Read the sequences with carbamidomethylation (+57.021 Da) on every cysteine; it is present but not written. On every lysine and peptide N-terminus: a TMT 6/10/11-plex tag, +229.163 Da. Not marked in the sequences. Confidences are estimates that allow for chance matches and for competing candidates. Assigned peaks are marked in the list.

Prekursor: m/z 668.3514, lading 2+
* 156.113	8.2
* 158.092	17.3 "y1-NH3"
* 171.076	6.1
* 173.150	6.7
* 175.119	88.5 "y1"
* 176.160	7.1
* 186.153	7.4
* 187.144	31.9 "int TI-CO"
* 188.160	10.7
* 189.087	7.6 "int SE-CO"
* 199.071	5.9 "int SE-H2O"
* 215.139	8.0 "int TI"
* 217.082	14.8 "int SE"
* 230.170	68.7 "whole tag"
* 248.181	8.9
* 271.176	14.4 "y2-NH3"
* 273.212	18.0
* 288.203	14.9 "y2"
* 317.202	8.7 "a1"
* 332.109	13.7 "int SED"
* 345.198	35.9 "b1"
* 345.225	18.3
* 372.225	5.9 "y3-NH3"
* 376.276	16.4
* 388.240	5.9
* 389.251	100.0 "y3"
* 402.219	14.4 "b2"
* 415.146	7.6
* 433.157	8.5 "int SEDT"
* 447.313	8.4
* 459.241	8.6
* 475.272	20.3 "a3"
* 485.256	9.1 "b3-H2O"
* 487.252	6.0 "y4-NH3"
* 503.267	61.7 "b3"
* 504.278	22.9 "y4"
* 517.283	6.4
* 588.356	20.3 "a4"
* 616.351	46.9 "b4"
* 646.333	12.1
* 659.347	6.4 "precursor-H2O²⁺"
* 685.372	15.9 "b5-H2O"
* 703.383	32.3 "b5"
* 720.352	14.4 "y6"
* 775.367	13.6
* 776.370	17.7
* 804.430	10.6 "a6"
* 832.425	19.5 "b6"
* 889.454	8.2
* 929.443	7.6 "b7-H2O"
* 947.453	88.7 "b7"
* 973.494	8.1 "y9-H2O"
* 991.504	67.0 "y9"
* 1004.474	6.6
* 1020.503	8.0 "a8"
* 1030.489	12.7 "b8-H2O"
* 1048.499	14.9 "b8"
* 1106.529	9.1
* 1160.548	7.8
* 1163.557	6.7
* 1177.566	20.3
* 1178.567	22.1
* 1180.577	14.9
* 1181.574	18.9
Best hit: DGTISEDTIR
Match confidence: confident, 99%
Elemental formula: C52[13C]4H95N14[15N]O22; Mass error: +0.1 ppm; Bonds covered: 9 of 9; Source protein: Tumor susceptibility gene 101 protein (Tsg101, Q6IRE4); Species: Rattus norvegicus; Order not fixed by the main ion series: none

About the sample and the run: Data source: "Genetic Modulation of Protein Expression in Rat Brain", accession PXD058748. Taxonomy: Rattus norvegicus. Protein cleavage by trypsin. Setup: Orbitrap Fusion, HCD.